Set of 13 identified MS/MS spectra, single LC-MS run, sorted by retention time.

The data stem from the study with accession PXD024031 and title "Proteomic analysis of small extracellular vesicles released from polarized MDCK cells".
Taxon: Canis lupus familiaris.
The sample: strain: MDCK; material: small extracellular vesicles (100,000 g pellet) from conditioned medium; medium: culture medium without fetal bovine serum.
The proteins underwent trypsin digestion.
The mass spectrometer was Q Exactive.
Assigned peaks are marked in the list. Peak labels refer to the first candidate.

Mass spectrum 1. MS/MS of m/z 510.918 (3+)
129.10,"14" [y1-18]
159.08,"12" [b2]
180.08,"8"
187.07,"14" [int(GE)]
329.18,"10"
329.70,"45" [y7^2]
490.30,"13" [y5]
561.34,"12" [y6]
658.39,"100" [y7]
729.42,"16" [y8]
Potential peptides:
1) TGQEAGEEAPASAGKK [90%]
Theoretical neutral mass: 1529.7322 Da
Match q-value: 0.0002
Protein's organism: Canis lupus
Stretches of unproven order: T1-G2, Q3-E8, S12-K16

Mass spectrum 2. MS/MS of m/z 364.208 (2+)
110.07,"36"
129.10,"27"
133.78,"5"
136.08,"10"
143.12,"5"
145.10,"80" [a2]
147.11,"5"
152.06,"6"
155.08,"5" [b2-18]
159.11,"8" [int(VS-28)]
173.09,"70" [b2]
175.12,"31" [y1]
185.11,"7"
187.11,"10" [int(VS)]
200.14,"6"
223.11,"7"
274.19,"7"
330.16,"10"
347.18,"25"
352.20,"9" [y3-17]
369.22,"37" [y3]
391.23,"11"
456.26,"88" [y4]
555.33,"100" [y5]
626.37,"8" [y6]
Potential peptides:
1) TAVSPPR [99%]
Theoretical neutral mass: 726.4024 Da
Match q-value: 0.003
Stretches of unproven order: none

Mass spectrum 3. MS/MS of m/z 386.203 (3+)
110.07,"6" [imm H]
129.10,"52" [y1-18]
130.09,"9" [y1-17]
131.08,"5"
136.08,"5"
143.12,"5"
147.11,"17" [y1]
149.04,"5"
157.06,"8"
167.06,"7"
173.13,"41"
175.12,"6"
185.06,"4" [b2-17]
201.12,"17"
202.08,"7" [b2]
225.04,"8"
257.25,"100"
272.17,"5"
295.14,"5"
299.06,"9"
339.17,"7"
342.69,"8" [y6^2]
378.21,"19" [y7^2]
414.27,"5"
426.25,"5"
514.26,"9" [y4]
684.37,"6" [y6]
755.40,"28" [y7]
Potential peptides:
1) SNTVAGLHTEK [99%]
Theoretical neutral mass: 1155.5884 Da
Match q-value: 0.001
Protein's organism: Canis lupus
Stretches of unproven order: S1-N2, T3-V4, G6-L7, H8-E10

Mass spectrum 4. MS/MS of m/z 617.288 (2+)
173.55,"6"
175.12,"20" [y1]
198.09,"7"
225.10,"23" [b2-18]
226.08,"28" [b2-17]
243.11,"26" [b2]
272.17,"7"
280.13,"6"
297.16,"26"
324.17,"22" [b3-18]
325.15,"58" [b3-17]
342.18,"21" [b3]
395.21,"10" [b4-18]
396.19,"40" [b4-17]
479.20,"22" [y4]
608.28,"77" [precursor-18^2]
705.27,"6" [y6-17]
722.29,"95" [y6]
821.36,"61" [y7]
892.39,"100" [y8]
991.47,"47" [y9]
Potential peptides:
1) QNVAVNESC(cam)GR [99%]
Theoretical neutral mass: 1232.5568 Da
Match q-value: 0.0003
Protein's organism: Canis lupus
Stretches of unproven order: Q1-N2, N6-E7, S8-G10

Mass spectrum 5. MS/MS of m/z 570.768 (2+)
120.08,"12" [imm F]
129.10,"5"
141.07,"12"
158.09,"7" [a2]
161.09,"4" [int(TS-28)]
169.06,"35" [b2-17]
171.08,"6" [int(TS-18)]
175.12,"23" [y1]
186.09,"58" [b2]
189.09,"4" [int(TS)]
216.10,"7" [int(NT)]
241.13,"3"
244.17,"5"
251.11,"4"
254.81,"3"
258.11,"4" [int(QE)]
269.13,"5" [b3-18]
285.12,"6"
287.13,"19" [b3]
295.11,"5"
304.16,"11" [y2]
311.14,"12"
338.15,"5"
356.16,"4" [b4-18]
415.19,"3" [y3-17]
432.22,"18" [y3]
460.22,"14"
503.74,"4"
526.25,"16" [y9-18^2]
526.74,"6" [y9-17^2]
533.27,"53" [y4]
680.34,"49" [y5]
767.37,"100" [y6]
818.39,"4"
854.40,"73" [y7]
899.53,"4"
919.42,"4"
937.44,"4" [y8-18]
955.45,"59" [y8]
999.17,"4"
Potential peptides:
1) ANTSSFTQER [99%]
Theoretical neutral mass: 1139.5207 Da
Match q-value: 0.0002
Protein's organism: Canis lupus
Stretches of unproven order: A1-N2

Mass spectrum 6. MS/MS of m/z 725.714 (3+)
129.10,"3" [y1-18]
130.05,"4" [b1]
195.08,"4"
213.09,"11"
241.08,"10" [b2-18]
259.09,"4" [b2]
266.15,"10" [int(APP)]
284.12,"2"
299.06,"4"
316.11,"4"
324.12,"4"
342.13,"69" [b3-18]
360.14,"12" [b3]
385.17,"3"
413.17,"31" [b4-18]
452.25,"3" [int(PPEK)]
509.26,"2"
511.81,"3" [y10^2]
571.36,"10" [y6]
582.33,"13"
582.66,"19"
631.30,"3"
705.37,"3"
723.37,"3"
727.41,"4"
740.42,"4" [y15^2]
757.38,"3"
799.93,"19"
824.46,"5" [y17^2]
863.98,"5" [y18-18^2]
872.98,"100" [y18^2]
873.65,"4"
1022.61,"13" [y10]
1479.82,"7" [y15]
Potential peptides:
1) (ac)-SETAPPAPATSTPPEKPAAGKK [90%]
Theoretical neutral mass: 2174.1219 Da
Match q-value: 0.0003
Protein's organism: Canis lupus
Stretches of unproven order: P6-A7, P8-T12, P13-K16, P17-K22

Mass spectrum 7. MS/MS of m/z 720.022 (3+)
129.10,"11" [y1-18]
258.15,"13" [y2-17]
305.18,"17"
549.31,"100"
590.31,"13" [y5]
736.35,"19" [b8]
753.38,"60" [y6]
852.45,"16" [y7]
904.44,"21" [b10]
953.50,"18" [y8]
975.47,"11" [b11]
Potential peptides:
1) KSTSASSSPAATETVYSEVQK [90%]
Theoretical neutral mass: 2157.0437 Da
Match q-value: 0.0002
Protein's organism: Canis lupus
Stretches of unproven order: K1-S8, P9-A10, T12-E13, S17-K21

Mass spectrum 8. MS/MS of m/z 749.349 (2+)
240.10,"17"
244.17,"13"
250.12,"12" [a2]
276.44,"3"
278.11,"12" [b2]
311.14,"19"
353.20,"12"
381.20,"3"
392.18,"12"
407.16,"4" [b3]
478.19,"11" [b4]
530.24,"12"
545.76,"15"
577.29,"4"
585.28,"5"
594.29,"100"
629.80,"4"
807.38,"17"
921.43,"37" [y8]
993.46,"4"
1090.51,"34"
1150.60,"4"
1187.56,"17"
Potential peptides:
1) NYEAVPC(cam)ESTISK [90%]
Theoretical neutral mass: 1496.6817 Da
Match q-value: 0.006
Protein's organism: Canis lupus
Stretches of unproven order: N1-Y2, P6-K13

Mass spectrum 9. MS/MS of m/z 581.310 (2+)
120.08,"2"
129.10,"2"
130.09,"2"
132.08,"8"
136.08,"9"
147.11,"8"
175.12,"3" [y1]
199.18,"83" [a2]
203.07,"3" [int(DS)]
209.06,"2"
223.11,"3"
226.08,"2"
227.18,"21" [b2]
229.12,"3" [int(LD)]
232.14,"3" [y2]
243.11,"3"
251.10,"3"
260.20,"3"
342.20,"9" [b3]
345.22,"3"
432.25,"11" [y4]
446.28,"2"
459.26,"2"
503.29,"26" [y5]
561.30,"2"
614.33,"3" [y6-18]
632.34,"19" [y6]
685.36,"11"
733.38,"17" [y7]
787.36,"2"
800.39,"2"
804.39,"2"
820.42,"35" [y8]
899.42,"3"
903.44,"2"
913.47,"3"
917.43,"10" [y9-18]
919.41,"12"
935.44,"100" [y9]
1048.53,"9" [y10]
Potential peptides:
1) LLDSTEASLGR [99%]
Theoretical neutral mass: 1160.6037 Da
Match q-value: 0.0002
Protein's organism: Canis lupus
Stretches of unproven order: S8-L9

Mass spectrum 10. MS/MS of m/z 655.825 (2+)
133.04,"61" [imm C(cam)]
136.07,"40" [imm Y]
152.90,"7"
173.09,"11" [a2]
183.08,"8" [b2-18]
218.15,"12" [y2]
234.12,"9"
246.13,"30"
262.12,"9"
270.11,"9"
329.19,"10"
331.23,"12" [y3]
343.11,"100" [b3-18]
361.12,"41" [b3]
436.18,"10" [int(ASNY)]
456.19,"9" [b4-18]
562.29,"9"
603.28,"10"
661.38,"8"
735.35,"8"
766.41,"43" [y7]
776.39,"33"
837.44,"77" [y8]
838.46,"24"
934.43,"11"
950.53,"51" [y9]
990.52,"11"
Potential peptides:
1) EAC(cam)LASNYALAK [90%]
Theoretical neutral mass: 1309.6336 Da
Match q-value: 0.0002
Protein's organism: Canis lupus
Stretches of unproven order: E1-C3, S6-A9, A11-K12

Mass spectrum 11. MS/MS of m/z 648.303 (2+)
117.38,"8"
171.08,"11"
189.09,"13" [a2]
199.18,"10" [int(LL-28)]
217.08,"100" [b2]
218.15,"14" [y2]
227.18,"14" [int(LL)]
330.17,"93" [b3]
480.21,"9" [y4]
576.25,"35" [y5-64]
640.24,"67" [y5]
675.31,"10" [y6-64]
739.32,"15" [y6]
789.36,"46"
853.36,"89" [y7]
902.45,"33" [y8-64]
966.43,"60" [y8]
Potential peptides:
1) TDLLNVC(cam)M(ox)DAK [99%]
Theoretical neutral mass: 1294.5897 Da
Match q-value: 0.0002
Protein's organism: Canis lupus
Stretches of unproven order: T1-D2, M8-D9, A10-K11

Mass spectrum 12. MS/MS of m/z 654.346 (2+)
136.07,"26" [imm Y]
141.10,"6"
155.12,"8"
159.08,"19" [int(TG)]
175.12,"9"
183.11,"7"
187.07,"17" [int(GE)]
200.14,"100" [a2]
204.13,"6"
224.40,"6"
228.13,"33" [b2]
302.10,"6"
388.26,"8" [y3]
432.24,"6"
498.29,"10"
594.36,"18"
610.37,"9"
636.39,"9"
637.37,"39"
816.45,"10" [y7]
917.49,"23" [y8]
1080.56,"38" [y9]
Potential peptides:
1) NIYTGEEILQK [90%]
Theoretical neutral mass: 1306.6769 Da
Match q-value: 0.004
Protein's organism: Canis lupus
Stretches of unproven order: N1-I2, G5-I8, L9-K11

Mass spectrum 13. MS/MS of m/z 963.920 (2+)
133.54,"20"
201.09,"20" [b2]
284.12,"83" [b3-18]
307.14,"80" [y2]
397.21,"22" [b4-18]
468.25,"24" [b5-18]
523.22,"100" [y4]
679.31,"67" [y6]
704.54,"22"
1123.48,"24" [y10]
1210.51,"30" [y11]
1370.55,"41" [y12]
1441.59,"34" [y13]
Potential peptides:
1) EATLAAC(cam)SSNGWGVTDC(cam)K [90%]
Theoretical neutral mass: 1925.8248 Da
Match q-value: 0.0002
Stretches of unproven order: E1-A2, T3-A5, S9-W12, G13-V14, T15-D16, C17-K18